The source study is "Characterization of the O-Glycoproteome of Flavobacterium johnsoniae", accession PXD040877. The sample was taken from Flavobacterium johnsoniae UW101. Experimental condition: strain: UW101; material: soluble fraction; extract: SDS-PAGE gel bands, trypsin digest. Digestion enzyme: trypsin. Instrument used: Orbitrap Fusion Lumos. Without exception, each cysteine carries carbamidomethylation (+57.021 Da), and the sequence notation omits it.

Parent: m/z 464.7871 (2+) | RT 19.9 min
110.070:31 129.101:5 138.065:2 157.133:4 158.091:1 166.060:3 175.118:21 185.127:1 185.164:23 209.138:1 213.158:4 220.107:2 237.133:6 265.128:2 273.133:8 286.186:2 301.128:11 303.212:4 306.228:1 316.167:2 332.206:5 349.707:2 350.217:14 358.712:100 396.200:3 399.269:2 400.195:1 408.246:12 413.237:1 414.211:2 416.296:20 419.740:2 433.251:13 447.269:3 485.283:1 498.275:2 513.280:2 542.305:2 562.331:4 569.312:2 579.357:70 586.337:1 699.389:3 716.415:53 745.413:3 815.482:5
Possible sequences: {"LVHYLKR": "99%"}
Modified residues: none | Theoretical neutral mass: 927.5654 Da | Share of listed intensity explained: 88% | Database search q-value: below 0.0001 | Protein match: Ribosomal large subunit pseudouridine synthase D (Fjoh_4712, A5FAQ6) | Protein's organism: Flavobacterium johnsoniae | Measured neutral mass: 927.560 Da | Residues the ladder does not order: none
Peaks accounted for: immonium H at 110.070, y1-NH3 at 158.091, y1 at 175.118, a2 at 185.164, internal VH-CO at 209.138, b2 at 213.158, internal VH at 237.133, internal HY-CO at 273.133, y2-NH3 at 286.186, internal HY at 301.128, y2 at 303.212, b3-H2O at 332.206, b3 at 350.217, y5++ at 358.712, y3-NH3 at 399.269, internal VHY at 400.195, y6++ at 408.246, internal HYL at 414.211, y3 at 416.296, a4 at 485.283, b4 at 513.280, internal HYLK at 542.305, y4-NH3 at 562.331, y4 at 579.357, y5-NH3 at 699.389, y5 at 716.415, y6 at 815.482